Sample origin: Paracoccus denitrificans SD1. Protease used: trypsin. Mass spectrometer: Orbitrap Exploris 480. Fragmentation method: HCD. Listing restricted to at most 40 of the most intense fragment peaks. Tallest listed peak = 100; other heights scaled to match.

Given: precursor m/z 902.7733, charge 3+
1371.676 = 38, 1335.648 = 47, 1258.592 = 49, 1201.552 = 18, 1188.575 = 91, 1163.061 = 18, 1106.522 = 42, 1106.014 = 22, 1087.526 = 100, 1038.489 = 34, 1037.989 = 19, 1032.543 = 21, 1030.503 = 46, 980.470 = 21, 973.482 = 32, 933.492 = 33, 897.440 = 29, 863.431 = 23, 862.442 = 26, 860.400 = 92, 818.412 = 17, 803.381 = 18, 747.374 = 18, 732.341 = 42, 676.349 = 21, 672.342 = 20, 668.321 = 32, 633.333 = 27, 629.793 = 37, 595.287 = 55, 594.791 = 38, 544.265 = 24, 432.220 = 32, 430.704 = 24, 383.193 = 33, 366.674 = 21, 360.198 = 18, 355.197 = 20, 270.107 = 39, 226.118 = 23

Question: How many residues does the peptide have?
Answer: It contains 26 residues.

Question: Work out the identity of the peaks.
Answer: 1087.526 -> y11+, 860.400 -> y8+, 1188.575 -> y12+, 595.287 -> y5+, 1258.592 -> b12+, 1335.648 -> y13+, 1030.503 -> y10+, 1106.522 -> y21++ M+1, 732.341 -> y6+, 270.107 -> b3+, 1371.676 -> b13+, 594.791 -> y12++, 629.793 -> b12++, 1038.489 -> b10+, 383.193 -> b4+, 973.482 -> y9+, 432.220 -> y4+, 668.321 -> y13++, 633.333 -> b6+, 430.704 -> y8++, 544.265 -> y11++, 863.431 -> y17++, 1106.014 -> y21++, 366.674 -> y6++, 980.470 -> y19++, 355.197 -> a4+, 747.374 -> b7+, 803.381 -> y7+, 1201.552 -> b11+, 818.412 -> b8+

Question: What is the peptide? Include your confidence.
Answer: PGDILHNAYGYGLFTGGLGAHYGAER
Reliability: 99%

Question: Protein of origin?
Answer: Phenylacetate-coenzyme A ligase (Pden_4801, A1BBG8), residues 132 to 157.

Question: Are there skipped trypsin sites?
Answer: No.

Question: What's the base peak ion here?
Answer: Ion: y11+. m/z: 1087.526. Corresponds to the last 11 residues (GGLGAHYGAER), charge 1+.